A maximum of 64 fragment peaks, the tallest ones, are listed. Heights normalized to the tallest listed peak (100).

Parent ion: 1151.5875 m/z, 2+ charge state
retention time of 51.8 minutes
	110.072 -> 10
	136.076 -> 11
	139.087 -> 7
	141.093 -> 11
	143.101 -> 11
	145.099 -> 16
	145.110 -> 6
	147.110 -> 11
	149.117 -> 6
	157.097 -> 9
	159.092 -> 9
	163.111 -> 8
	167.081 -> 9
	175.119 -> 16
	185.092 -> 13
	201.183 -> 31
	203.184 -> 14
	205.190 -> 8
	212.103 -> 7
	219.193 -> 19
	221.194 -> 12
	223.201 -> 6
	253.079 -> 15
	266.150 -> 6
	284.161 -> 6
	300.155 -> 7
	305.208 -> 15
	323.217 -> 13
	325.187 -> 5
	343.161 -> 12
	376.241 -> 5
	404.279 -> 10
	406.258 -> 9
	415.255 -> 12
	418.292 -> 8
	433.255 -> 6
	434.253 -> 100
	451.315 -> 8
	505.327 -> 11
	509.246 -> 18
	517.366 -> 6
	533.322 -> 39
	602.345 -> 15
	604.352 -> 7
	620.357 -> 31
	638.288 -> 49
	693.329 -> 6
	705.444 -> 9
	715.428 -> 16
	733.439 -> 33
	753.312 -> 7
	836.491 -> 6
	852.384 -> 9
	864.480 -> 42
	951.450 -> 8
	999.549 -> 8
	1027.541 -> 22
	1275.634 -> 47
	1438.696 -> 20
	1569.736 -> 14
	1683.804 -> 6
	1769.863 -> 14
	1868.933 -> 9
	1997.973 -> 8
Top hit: (itraq8)-EVSLMYPNIVVDEYGNR
Probability: 99%
PTMs: an iTRAQ 8-plex tag on the N-terminus | Formula: C95[13C]7H160N25[15N]O32S | Intensity explained: 60% | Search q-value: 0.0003 | Organism: Penaeus vannamei | Observed mass: 2301.160 Da | Order taken from the database: P7-I9, Y14-N16
Annotated peaks: 175.119 y1 | 509.246 y4 | 638.288 y5 | 753.312 y6 | 852.384 y7 | 951.450 y8 | 1275.634 y11 | 1438.696 y12 | 1569.736 y13 | 1769.863 y15 | 1868.933 y16 | 434.253 b1 | 533.322 b2 | 620.357 b3 | 733.439 b4 | 864.480 b5 | 1027.541 b6 | 602.345 b3-H2O | 715.428 b4-H2O | 406.258 a1 | 505.327 a2 | 705.444 a4 | 999.549 a6 | 212.103 int(PN) | 325.187 int(PNI) | 136.076 Y immonium

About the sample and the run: Sample from Penaeus vannamei. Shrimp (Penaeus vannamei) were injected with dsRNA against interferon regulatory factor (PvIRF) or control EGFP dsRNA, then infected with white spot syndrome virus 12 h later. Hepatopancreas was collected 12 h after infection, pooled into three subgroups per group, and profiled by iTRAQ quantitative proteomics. The enzyme used for digestion was trypsin. Instrument of acquisition: Q Exactive HF.